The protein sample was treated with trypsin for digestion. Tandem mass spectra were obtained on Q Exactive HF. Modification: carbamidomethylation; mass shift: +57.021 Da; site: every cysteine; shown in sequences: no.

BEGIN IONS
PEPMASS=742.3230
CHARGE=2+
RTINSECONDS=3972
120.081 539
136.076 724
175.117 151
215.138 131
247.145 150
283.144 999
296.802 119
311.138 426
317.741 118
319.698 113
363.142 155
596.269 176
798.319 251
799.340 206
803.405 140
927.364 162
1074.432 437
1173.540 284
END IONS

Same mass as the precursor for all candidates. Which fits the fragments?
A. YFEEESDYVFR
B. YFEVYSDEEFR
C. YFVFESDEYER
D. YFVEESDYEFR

Choose C, YFVFESDEYER. b and y ions matched in the spectrum: 2 for A, 2 for B, 6 for C and 3 for D.

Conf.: 99%
Annotation: 120.081 (imm F), 136.076 (imm Y), 175.117 (y1), 247.145 (int FV), 283.144 (a2), 311.138 (b2), 596.269 (y4), 798.319 (y6), 927.364 (y7), 1074.432 (y8)